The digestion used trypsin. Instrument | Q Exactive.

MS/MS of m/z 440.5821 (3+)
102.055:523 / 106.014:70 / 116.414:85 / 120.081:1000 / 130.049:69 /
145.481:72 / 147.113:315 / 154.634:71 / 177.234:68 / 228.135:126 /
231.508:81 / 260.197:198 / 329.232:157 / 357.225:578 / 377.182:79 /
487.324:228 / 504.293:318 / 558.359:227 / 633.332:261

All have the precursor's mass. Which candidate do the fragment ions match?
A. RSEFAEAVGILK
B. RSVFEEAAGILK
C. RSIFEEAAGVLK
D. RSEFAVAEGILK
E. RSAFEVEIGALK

C, i.e. RSIFEEAAGVLK. A count of matched b and y ions gives 2 for A, 2 for B, 7 for C, 2 for D and 2 for E.

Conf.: 99%
Annotated peaks: [(147.113, "y1"), (260.197, "y2"), (487.324, "y5"), (558.359, "y6"), (357.225, "b3"), (504.293, "b4"), (633.332, "b5"), (329.232, "a3"), (228.135, "internal-AGV"), (102.055, "imm(E)"), (120.081, "imm(F)")]